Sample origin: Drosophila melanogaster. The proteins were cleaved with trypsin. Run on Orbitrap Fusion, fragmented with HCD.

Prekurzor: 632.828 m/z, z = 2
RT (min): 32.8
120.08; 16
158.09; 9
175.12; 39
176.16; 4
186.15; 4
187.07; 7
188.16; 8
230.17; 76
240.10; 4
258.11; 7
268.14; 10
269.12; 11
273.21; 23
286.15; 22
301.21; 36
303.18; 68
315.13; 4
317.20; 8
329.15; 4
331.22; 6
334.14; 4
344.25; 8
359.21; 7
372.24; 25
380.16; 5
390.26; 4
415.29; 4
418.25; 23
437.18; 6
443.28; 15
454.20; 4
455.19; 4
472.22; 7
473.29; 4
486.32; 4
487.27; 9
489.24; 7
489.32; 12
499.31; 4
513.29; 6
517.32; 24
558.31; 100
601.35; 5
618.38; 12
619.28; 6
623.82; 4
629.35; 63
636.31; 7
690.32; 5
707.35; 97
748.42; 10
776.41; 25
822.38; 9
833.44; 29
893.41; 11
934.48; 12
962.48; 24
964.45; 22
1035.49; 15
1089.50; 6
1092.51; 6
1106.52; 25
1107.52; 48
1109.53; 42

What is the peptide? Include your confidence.
[TMT6plex]-AAADAFGEQR
Confidence: 0.99

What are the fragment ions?
120.08 F immonium, 158.09 y1-NH3, 175.12 y1, 187.07 internal AD, 230.17 intact tag, 240.10 internal EQ-H2O, 258.11 internal EQ, 273.21 a1, 286.15 y2-NH3, 301.21 b1, 303.18 y2, 315.13 internal GEQ, 329.15 internal AADA, 334.14 internal DAF, 344.25 a2, 372.24 b2, 415.29 a3, 443.28 b3, 472.22 y4-NH3, 489.24 y4, 558.31 b4, 601.35 a5, 619.28 y5-NH3, 623.82 precursor-H2O++, 629.35 b5, 636.31 y5, 690.32 y6-NH3, 707.35 y6, 748.42 a6, 776.41 b6, 822.38 y7, 833.44 b7, 893.41 y8, 934.48 a8, 962.48 b8, 964.45 y9